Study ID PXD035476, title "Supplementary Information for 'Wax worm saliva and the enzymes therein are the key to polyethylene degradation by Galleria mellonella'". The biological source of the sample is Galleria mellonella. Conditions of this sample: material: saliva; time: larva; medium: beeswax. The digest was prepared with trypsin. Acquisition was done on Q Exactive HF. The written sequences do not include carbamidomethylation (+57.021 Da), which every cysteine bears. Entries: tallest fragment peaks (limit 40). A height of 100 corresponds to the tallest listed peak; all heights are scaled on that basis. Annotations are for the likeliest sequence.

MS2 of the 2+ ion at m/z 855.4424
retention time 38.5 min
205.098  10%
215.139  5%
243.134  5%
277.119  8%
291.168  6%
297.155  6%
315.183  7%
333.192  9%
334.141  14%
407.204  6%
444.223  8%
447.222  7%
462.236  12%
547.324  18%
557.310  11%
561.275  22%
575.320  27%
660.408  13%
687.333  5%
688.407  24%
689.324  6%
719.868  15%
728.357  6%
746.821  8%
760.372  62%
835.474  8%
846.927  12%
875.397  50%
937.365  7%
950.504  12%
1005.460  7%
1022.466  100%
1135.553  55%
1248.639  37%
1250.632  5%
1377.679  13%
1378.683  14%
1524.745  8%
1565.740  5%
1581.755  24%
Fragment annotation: 1022.466 [y9], 760.372 [y7], 1135.553 [y10], 875.397 [y8], 1248.639 [y11], 575.320 [b5], 688.407 [b6], 1581.755 [y14], 561.275 [y5], 547.324 [a5], 334.141 [int(GFE)], 1378.683 [y12 13C], 1377.679 [y12], 660.408 [a6], 950.504 [b8], 846.927 [prec-NH3(2+)], 462.236 [b4], 557.310 [b5-H2O], 205.098 [int(GF)], 333.192 [b3], 444.223 [b4-H2O], 277.119 [int(FE)], 835.474 [b7], 1524.745 [y13], 315.183 [b3-H2O], 447.222 [int(GFEL)], 243.134 [int(EL)], 215.139 [int(EL-CO)]
Peptide matches: {"KGFELLFDAQGSQNR": "fairly high, 90%"}
Modified residues: none; Elemental formula: C75H116N22O24; Calculated mass: 1708.8533 Da; Mass error: +9.9 ppm; Explained intensity: 88%; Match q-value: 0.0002; Species: Galleria mellonella; Precursor neutral mass: 1708.870 Da